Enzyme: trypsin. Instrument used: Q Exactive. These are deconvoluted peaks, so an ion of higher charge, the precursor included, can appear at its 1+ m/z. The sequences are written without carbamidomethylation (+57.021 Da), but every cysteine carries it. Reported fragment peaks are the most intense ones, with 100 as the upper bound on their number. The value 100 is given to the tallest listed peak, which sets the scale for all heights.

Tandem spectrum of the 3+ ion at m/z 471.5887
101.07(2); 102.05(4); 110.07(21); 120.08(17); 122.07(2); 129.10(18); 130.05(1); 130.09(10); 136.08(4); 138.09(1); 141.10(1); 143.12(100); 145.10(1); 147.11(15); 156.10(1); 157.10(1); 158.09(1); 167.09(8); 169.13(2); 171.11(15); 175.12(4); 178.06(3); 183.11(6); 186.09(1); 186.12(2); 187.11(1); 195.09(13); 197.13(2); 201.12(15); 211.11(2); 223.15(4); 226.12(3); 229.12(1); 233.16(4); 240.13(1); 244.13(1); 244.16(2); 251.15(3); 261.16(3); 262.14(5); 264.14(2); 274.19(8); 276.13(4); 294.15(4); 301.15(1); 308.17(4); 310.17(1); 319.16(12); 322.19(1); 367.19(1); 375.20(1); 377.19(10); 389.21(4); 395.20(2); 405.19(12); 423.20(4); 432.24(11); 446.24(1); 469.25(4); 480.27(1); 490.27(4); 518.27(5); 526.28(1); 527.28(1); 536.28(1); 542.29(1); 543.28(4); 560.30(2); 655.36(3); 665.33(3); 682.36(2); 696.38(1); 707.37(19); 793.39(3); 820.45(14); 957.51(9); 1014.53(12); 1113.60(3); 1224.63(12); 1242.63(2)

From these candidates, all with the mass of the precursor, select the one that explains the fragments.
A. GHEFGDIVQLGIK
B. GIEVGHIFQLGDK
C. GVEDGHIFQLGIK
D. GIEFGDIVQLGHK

The peptide is GIEVGHIFQLGDK (B).

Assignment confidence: secure
Ion assignments: 101.07 immonium Q, 102.05 immonium E, 110.07 immonium H, 120.08 immonium F, 129.10 y_1-H2O, 130.09 y_1-NH3, 143.12 a_2, 147.11 y_1, 157.10 internal VG, 167.09 internal GH-CO, 171.11 b_2, 195.09 internal GH, 201.12 internal EV-CO, 211.11 internal EV-H2O, 223.15 internal HI-CO, 229.12 internal EV, 233.16 internal IF-CO, 244.13 y_2-H2O, 251.15 internal HI, 261.16 internal IF, 262.14 y_2, 276.13 internal FQ, 294.15 internal VGH, 301.15 y_3-H2O, 308.17 internal GHI, 319.16 y_3, 389.21 internal IFQ, 423.20 internal EVGH, 432.24 y_4, 446.24 internal FQLG, 526.28 internal HIFQ, 542.29 y_5-H2O, 543.28 y_5-NH3, 560.30 y_5, 707.37 y_6, 820.45 y_7, 957.51 y_8, 1014.53 y_9, 1113.60 y_10, 1224.63 y_11-H2O, 1242.63 y_11